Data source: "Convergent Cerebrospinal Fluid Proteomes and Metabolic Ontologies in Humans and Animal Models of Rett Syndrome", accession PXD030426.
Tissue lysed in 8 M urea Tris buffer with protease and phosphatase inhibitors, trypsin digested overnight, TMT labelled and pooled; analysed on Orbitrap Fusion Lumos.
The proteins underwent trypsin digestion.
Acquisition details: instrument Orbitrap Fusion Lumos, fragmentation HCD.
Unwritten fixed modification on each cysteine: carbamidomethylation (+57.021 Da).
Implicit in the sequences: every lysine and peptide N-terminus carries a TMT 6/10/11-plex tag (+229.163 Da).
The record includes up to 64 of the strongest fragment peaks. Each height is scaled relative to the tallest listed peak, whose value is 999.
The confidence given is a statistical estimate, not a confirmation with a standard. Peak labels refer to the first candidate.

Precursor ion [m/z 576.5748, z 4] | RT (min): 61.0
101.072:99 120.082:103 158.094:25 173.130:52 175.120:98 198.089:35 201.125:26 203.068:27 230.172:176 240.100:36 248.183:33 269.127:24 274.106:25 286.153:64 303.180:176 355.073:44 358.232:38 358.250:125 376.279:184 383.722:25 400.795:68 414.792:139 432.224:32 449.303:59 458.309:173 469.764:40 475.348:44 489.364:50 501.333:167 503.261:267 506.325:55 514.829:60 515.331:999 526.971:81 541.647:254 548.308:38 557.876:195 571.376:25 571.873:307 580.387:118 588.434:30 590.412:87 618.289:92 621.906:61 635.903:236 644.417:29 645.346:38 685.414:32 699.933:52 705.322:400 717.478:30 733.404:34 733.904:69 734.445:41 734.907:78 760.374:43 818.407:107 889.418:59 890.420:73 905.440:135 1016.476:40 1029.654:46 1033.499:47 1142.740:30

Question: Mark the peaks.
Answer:
| m/z | ion |
|---|---|
| 175.120 | y1 +R |
| 303.180 | y2 +Q |
| 432.224 | y3 +E |
| 503.261 | y4 +A |
| 618.289 | y5 +D |
| 705.322 | y6 +S |
| 818.407 | y7 +I |
| 905.440 | y8 +S |
| 1033.499 | y9 +Q |
| 358.250 | b2^2 +KQ |
| 414.792 | b3^2 +I |
| 458.309 | b4^2 +S |
| 1029.654 | b5 +N |
| 515.331 | b5^2 |
| 1142.740 | b6 +L |
| 571.873 | b6^2 |
| 635.903 | b7^2 +Q |
| 699.933 | b8^2 +Q |
| 158.094 | y1-NH3 |
| 286.153 | y2-NH3 |
| 1016.476 | y9-NH3 |
| 449.303 | b4-H2O^2 |
| 506.325 | b5-H2O^2 |
| 734.445 | b9-H2O^2 |
| 173.130 | internal IS-CO |
| 201.125 | internal IS |
| 203.068 | internal SD |
| 274.106 | internal SDA |
| 101.072 | imm(Q) |
| 230.172 | cleaved tag |

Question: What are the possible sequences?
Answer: KQISNLQQSISDAEQR (prob. 0.99)

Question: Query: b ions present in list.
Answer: b2, b3, b4, b5, b6, b7 and b8.